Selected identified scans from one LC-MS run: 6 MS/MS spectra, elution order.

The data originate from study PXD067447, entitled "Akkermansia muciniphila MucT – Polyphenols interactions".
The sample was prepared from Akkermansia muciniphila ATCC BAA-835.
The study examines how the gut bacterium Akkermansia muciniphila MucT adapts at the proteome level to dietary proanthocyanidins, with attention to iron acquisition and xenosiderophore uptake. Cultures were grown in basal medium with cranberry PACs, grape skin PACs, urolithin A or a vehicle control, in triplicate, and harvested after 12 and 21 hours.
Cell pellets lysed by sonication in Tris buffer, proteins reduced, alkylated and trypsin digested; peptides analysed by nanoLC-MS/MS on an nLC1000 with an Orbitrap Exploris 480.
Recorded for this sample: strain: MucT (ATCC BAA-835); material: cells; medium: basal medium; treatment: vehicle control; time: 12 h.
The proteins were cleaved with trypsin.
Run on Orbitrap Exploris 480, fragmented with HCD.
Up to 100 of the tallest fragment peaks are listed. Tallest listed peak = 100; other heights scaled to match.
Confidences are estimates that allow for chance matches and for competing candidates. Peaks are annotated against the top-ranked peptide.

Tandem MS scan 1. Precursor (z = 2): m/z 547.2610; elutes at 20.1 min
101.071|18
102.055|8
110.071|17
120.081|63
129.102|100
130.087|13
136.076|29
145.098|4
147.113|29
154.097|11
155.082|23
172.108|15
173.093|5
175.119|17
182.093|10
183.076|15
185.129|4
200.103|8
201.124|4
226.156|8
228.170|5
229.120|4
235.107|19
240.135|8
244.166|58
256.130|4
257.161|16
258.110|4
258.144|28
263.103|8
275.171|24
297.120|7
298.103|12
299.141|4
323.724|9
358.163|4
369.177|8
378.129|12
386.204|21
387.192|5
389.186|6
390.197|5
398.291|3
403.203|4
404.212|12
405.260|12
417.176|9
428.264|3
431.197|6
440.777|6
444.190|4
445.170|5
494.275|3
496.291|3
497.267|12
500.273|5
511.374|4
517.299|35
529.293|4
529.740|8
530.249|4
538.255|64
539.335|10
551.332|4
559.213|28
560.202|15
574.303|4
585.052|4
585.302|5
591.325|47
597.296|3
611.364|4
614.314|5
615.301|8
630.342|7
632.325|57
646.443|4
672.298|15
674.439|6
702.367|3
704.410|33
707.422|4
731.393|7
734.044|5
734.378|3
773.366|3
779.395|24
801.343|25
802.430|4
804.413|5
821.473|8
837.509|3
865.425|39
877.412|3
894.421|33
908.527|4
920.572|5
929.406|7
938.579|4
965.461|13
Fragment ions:
147.113 → y1 +K
275.171 → y2 +Q
404.212 → y3 +E
517.299 → y4 +L
632.325 → y5 +D
779.395 → y6 +F
390.197 → y6++
894.421 → y7 +D
965.461 → y8 +A
200.103 → b2 +QA
129.102 → y1-H2O
130.087 → y1-NH3
257.161 → y2-H2O
258.144 → y2-NH3
386.204 → y3-H2O
387.192 → y3-NH3
500.273 → y4-NH3
614.314 → y5-H2O
615.301 → y5-NH3
182.093 → b2-H2O
183.076 → b2-NH3
297.120 → b3-H2O
298.103 → b3-NH3
444.190 → b4-H2O
445.170 → b4-NH3
559.213 → b5-H2O
560.202 → b5-NH3
672.298 → b6-H2O
801.343 → b7-H2O
929.406 → b8-H2O
101.071 → a1
172.108 → a2
538.255 → p-H2O++
201.124 → internal DL-CO
229.120 → internal DL
235.107 → internal DF-CO
258.110 → internal EQ
263.103 → internal DF
358.163 → internal DLE
378.129 → internal DFD
102.055 → immonium E
120.081 → immonium F
Call: QADFDLEQK
Confidence in the match: confident
Matched intensity: 60% | Organism: Akkermansia muciniphila | Precursor neutral mass: 1092.507 Da | Order not shown by the fragments: none
Probably co-isolated: RLKIYYATTAVDPK, 3+, precursor 546.98. Ions: y2 244.166, b4 511.374, y6 630.342, b5 674.439, y7 731.393, y8 802.430

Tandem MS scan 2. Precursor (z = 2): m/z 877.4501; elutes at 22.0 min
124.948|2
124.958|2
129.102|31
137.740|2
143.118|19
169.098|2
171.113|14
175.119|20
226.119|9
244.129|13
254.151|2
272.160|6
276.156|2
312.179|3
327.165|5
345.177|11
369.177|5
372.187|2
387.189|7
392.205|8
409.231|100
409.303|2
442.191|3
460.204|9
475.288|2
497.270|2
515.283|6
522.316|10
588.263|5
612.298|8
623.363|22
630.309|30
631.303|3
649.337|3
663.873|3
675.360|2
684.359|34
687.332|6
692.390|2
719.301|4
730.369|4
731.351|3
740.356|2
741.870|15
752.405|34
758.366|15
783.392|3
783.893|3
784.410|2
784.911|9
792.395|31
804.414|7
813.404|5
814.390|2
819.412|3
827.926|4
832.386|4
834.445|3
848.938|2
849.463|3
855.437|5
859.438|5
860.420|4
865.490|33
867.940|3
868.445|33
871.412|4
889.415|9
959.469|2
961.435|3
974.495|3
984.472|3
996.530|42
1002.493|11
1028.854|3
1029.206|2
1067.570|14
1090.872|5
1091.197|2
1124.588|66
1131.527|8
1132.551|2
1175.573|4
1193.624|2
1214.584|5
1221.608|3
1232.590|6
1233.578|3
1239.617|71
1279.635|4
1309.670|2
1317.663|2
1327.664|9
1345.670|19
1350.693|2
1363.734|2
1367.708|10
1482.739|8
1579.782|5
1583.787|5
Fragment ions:
175.119 → y1 +R
312.179 → y2 +H
409.231 → y3 +P
522.316 → y4 +I
623.363 → y5 +T
752.405 → y6 +E
865.490 → y7 +I
996.530 → y8 +M
1067.570 → y9 +A
1124.588 → y10 +G
1239.617 → y11 +D
1367.708 → y12 +K
684.359 → y12++
1482.739 → y13 +D
741.870 → y13++
1583.787 → y14 +T
792.395 → y14++
848.938 → y15++ +I
171.113 → b2 +GI
272.160 → b3 +T
387.189 → b4 +D
515.283 → b5 +K
630.309 → b6 +D
687.332 → b7 +G
758.366 → b8 +A
889.415 → b9 +M
1002.493 → b10 +I
1131.527 → b11 +E
1232.590 → b12 +T
1345.670 → b13 +I
1579.782 → b15 +PH
392.205 → y3-NH3
1221.608 → y11-H2O
1350.693 → y12-NH3
675.360 → y12-H2O++
783.392 → y14-H2O++
254.151 → b3-H2O
369.177 → b4-H2O
497.270 → b5-H2O
612.298 → b6-H2O
740.356 → b8-H2O
1214.584 → b12-H2O
1327.664 → b13-H2O
143.118 → a2
730.369 → a8
974.495 → a10
868.445 → p-H2O++
244.129 → internal DK
327.165 → internal TDK-H2O
345.177 → internal TDK
372.187 → internal KDGA
460.204 → internal TDKD
783.893 → y14-H2O++ 13C
Call: GITDKDGAMIETIPHR
Confidence in the match: confident
Matched intensity: 82% | Organism: Akkermansia muciniphila | Precursor neutral mass: 1752.886 Da | Order not shown by the fragments: none

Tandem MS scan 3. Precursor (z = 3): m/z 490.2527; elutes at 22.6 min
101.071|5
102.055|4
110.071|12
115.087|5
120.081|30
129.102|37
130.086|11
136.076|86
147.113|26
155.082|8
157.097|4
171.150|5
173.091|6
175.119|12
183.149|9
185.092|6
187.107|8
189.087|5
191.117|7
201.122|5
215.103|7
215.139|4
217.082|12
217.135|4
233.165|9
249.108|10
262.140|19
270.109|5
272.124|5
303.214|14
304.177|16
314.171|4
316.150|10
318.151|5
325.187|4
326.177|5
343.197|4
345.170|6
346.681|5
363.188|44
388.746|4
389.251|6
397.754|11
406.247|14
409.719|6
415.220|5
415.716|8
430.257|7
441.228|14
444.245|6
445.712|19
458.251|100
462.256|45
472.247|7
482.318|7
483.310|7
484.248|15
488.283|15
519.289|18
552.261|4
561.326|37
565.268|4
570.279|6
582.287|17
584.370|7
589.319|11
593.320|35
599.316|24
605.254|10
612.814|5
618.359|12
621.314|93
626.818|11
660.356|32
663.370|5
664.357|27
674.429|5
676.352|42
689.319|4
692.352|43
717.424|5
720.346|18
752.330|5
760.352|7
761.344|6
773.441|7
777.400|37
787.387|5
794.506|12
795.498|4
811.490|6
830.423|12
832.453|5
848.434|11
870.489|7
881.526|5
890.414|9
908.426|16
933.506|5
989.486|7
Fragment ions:
147.113 → y1 +K
262.140 → y2 +D
363.188 → y3 +T
462.256 → y4 +V
561.326 → y5 +V
676.352 → y6 +D
777.400 → y7 +T
848.434 → y8 +A
304.177 → b2 +RF
458.251 → b4 +PG
621.314 → b5 +Y
692.352 → b6 +A
346.681 → b6++
908.426 → b8 +TD
129.102 → y1-H2O
130.086 → y1-NH3
173.091 → y3-H2O++
444.245 → y4-H2O
830.423 → y8-H2O
415.716 → y8-H2O++
441.228 → b4-NH3
890.414 → b8-H2O
445.712 → b8-H2O++
989.486 → b9-H2O
430.257 → a4
593.320 → a5
664.357 → a6
484.248 → p-H2O+++
155.082 → internal PG
187.107 → internal DV-CO
189.087 → internal TD-CO
201.122 → internal VT
215.103 → internal DV
217.082 → internal TD
314.171 → internal DVV
316.150 → internal TDV
415.220 → internal TDVV
605.254 → internal PGYATD
120.081 → immonium F
136.076 → immonium Y
Call: RFPGYATDVVTDK
Confidence in the match: confident
Matched intensity: 66% | Organism: Akkermansia muciniphila | Precursor neutral mass: 1467.736 Da | Order not shown by the fragments: R1-F2, P3-G4

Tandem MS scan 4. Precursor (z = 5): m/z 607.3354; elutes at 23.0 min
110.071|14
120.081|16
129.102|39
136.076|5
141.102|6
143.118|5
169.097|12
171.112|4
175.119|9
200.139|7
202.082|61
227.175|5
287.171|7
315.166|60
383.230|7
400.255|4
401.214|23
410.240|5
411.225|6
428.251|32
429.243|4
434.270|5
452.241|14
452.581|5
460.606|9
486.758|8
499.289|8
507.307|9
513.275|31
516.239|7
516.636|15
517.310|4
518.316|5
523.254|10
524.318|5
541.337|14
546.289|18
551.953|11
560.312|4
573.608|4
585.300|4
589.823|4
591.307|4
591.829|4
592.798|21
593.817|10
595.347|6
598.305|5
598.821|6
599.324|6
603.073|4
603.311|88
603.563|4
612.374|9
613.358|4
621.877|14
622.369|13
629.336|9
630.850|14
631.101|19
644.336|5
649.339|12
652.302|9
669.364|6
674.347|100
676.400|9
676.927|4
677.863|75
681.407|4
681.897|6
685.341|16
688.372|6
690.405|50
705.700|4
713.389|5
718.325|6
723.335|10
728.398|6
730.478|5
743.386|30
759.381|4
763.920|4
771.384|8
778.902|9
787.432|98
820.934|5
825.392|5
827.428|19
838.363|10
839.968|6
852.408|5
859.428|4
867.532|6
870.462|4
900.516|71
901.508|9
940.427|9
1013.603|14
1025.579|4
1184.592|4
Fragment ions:
175.119 → y1 +R
429.243 → y7++
593.817 → y10++ +SIE
629.336 → y11++ +A
677.863 → y12++ +P
743.386 → y13++ +M
778.902 → y14++ +A
827.428 → y15++ +P
551.953 → y15+++
513.275 → b4
621.877 → b10++
690.405 → b11++ +H
460.606 → b11+++
516.636 → b13+++ +PA
839.968 → b14++ +M
560.312 → b14+++
585.300 → y10-NH3++
613.358 → b10-NH3++
681.897 → b11-NH3++
110.071 → immonium H
Call: QLRDHRPLLLHPAMPASIEINNRGQR
Confidence in the match: fairly confident
Matched intensity: 23% | Organism: Akkermansia muciniphila | Precursor neutral mass: 3031.641 Da | Order not shown by the fragments: Q1-D4, H5-L10, S17-E19, I20-Q25
Probably co-isolated: SNILLAGPTGSGK, 2+, precursor 607.84. Ions: b2 202.082, b3 315.166, b4 428.251, b5 541.337, y6 546.289, y7 603.311, b6 612.374, y8 674.347, y9 787.432, y10 900.516, y11 1013.603

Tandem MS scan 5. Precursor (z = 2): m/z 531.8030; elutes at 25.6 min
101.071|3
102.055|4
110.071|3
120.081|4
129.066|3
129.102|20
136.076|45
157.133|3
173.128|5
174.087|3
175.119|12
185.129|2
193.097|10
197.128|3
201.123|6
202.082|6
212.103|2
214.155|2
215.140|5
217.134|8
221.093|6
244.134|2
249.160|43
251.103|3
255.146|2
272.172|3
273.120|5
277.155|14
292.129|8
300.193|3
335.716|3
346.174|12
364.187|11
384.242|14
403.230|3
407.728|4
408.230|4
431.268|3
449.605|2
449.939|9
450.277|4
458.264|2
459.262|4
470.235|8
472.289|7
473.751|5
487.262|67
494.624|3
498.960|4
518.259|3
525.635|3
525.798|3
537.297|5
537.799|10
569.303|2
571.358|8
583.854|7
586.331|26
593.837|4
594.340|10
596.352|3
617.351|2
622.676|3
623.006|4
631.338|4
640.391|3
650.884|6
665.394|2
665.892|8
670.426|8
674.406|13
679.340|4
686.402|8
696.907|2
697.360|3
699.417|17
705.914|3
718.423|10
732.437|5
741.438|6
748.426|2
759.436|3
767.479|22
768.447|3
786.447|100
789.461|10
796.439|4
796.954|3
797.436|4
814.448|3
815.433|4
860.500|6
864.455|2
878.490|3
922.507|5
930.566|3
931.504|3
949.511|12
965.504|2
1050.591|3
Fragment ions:
175.119 → y1 +R
487.262 → y4 +PNT
244.134 → y4++
586.331 → y5 +V
699.417 → y6 +L
786.447 → y7 +S
949.511 → y8 +Y
277.155 → b2 +LY
364.187 → b3 +S
470.235 → y4-NH3
569.303 → y5-NH3
931.504 → y8-H2O
346.174 → b3-H2O
459.262 → b4-H2O
249.160 → a2
173.128 → internal SL-CO
197.128 → internal VP
201.123 → internal SL
212.103 → internal PN
251.103 → internal YS
300.193 → internal SLV
136.076 → immonium Y
Call: LYSLVPNTR
Confidence in the match: confident
Matched intensity: 50% | Organism: Akkermansia muciniphila | Precursor neutral mass: 1061.591 Da | Order not shown by the fragments: P6-T8

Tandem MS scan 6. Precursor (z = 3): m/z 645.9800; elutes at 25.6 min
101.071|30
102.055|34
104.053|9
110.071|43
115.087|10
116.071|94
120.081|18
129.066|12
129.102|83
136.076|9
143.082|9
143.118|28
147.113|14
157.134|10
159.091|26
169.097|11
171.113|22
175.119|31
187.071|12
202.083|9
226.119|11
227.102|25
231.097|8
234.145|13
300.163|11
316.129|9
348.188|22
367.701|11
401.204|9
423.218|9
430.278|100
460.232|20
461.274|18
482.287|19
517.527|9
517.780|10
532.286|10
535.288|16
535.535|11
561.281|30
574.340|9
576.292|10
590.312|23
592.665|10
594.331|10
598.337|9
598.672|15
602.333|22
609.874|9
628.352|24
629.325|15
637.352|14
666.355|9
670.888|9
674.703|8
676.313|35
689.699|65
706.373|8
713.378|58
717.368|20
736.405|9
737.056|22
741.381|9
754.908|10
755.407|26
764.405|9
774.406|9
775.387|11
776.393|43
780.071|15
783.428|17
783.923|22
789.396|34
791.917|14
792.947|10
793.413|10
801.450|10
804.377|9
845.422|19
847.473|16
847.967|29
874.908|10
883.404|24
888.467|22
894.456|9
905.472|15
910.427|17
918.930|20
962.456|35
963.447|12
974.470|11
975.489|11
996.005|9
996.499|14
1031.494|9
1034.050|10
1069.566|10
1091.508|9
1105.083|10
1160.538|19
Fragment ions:
147.113 → y1 +K
234.145 → y2 +S
348.188 → y3 +N
461.274 → y4 +I
590.312 → y5 +E
776.393 → y6 +W
962.456 → y8 +GE
1091.508 → y9 +E
883.404 → y14++
918.930 → y15++ +A
171.113 → b2 +VA
717.368 → b6
845.422 → b7 +Q
423.218 → b7++
974.470 → b8 +E
1031.494 → b9 +G
1160.538 → b10 +E
129.102 → y1-H2O
143.118 → a2
101.071 → immonium Q
102.055 → immonium E
120.081 → immonium F
159.091 → immonium W
Call: VAFRENQEGEWEINSK
Confidence in the match: confident
Matched intensity: 29% | Organism: Akkermansia muciniphila | Precursor neutral mass: 1934.918 Da | Order not shown by the fragments: F3-N6
Probably co-isolated: VADRLIGEGRVEVNGKVIDTPGMR, 4+, precursor 646.10. Ions: y1 175.119, y4 460.232, y5 561.281, y6 676.313, y7 789.396, y8 888.467